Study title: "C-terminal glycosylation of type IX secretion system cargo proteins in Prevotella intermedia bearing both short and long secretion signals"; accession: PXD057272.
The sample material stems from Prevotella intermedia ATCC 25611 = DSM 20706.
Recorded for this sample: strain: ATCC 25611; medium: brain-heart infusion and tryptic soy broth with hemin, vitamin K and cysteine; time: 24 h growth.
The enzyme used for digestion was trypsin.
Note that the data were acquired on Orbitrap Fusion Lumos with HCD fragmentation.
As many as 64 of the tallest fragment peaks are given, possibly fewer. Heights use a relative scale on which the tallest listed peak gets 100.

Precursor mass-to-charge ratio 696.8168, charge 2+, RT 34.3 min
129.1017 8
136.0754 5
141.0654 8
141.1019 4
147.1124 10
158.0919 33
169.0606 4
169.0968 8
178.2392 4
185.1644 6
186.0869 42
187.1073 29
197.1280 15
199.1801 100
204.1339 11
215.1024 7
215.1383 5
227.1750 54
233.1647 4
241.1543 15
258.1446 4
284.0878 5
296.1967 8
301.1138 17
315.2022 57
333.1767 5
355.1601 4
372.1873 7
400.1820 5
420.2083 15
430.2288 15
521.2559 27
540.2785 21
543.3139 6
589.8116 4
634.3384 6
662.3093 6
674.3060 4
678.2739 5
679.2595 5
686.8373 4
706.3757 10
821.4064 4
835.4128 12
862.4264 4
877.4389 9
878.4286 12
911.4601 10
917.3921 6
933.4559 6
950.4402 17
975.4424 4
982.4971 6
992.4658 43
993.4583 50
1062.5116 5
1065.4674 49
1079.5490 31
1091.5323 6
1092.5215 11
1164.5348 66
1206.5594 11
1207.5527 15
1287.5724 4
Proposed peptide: NADVDGN[Deamidated]YLDPAK
Estimated confidence: 0.98
PTMs: deamidation on N7; Theoretical neutral mass: 1391.6205 Da; Mass error: -1.0 ppm; Matched intensity: 32%; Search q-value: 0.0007; Residues the ladder does not order: N1-A2, P11-A12
Ions assigned:
129.1017 8 y1-H2O
136.0754 5 immonium Y
141.0654 8 unknown
141.1019 4 unknown
147.1124 10 y1
158.0919 33 a2
169.0606 4 b2-NH3
169.0968 8 unknown
178.2392 4 unknown
185.1644 6 unknown
186.0869 42 b2
187.1073 29 unknown
197.1280 15 unknown
199.1801 100 unknown
204.1339 11 unknown
215.1024 7 unknown
215.1383 5 unknown
227.1750 54 unknown
233.1647 4 unknown
241.1543 15 unknown
258.1446 4 unknown
284.0878 5 b3-NH3
296.1967 8 unknown
301.1138 17 b3
315.2022 57 y3
333.1767 5 unknown
355.1601 4 unknown
372.1873 7 a4
400.1820 5 b4
420.2083 15 unknown
430.2288 15 y4
521.2559 27 unknown
540.2785 21 unknown
543.3139 6 y5
589.8116 4 unknown
634.3384 6 unknown
662.3093 6 unknown
674.3060 4 unknown
678.2739 5 unknown
679.2595 5 unknown
686.8373 4 unknown
706.3757 10 y6
821.4064 4 y7
835.4128 12 unknown
862.4264 4 unknown
877.4389 9 unknown
878.4286 12 y8
911.4601 10 unknown
917.3921 6 unknown
933.4559 6 unknown
950.4402 17 unknown
975.4424 4 y9-H2O
982.4971 6 unknown
992.4658 43 unknown
993.4583 50 y9
1062.5116 5 unknown
1065.4674 49 unknown
1079.5490 31 unknown
1091.5323 6 unknown
1092.5215 11 y10
1164.5348 66 unknown
1206.5594 11 unknown
1207.5527 15 y11
1287.5724 4 unknown